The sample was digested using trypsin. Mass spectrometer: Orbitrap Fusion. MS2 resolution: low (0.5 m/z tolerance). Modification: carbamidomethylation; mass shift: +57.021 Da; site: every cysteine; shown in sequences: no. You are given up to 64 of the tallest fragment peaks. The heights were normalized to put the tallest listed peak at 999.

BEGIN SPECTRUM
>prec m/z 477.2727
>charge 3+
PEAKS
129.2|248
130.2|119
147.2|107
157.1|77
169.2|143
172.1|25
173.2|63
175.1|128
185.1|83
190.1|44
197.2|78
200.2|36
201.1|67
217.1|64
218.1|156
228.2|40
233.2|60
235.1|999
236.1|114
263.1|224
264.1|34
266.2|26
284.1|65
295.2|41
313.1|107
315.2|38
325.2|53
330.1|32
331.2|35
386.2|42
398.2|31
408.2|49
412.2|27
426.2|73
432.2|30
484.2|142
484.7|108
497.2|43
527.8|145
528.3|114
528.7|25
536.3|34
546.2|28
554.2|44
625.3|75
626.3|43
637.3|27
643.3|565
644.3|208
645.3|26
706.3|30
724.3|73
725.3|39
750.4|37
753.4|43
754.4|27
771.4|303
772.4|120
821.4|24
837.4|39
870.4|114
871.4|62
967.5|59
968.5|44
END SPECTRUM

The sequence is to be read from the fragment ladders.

For the precursor at m/z 477.2727 in charge state 3+, the neutral mass is 1428.796 Da.

y ladder from the C-terminus, baseline water + proton = 19.018:
y1 147.2: +128.2 = K/Q
y2 218.1: +70.9 = A
y3 331.2: +113.1 = L/I
y4 432.2: +101.0 = T
y5 546.2: +114.0 = N
y6 643.3: +97.1 = P
y7 771.4: +128.1 = K/Q
y8 870.4: +99.0 = V
y9 967.5: +97.1 = P
Remainder from the last y ion to MH+: 462.3 = a gap that this step does not resolve

So far the sequence reads <gap 462.3>PV(K/Q)PNTLA(K/Q), with masses in place of the unread parts. Any L could be I.

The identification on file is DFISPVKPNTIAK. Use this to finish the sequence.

Gap 462.3 -> DFIS (462.211)
Its calculated mass is 1428.798 Da, and the precursor gives 1428.796.

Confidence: 99%
Labelled peaks: y1 at 147.2 | y2 at 218.1 | a2 at 235.1 | b2 at 263.1 | y6-18^2 or y3-18 at 313.1 | b6^2 at 330.1 | y3 at 331.2 | y7^2 at 386.2 | y4 at 432.2 | y9^2 at 484.2 | y10^2 at 527.8 | y5 at 546.2 | y6-18 at 625.3 | y6 at 643.3 | y6 iso1 at 644.3 | y7-18 at 753.4 | y7 at 771.4 | y7 iso1 at 772.4 | y8 at 870.4 | y8 iso1 at 871.4 | y9 at 967.5 | y9 iso1 at 968.5